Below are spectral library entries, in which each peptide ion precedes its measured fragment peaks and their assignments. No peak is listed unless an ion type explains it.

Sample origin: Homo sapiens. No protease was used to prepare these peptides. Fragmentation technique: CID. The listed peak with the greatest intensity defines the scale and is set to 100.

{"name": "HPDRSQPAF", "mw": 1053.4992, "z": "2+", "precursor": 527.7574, "peaks": [[217.108,8,"b2-H2O"],[235.119,21,"b2"],[332.135,12,"b3-H2O"],[334.175,25,"y3"],[401.696,10,"y7-H2O++"],[409.698,8,"b7++"],[436.211,24,"b8-H2O++"],[445.216,67,"b8++"],[459.227,67,"y8++"],[575.268,9,"b5-H2O"],[584.279,10,"int. PDRSQ"],[705.368,21,"y6"],[721.337,44,"b6"],[803.367,67,"y7-NH3"],[820.394,36,"y7"],[917.447,100,"y8"]]}
Confidence in the match: 0.99

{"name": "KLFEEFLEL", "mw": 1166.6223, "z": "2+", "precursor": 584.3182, "peaks": [[243.133,21,"y2-H2O"],[261.144,5,"y2"],[389.255,4,"b3"],[454.249,5,"b7++"],[509.765,6,"b8-H2O++"],[518.297,12,"b4"],[518.771,44,"b8++"],[521.295,5,"y4"],[647.339,16,"b5"],[650.339,5,"y5"],[794.409,18,"b6"],[907.490,77,"b7"],[1036.532,100,"b8"]]}
Confidence in the match: 0.99

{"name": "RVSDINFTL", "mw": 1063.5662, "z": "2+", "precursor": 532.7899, "peaks": [[215.139,2,"y2-H2O"],[233.149,25,"y2"],[249.123,2,"int. FT"],[362.207,4,"y3-H2O"],[380.217,5,"y3"],[408.206,1,"b7-NH3++"],[416.719,11,"b7++"],[458.237,24,"b4"],[458.732,16,"b8-NH3++"],[467.243,100,"b8++"],[476.249,2,"y4-H2O"],[494.261,6,"y4"],[571.320,13,"b5"],[589.334,1,"y5-H2O"],[685.363,21,"b6"],[814.421,1,"b7-H2O"],[832.431,73,"b7"],[915.469,2,"b8-H2O"],[916.457,3,"b8-NH3"],[933.479,15,"b8"]]}
Confidence in the match: 0.99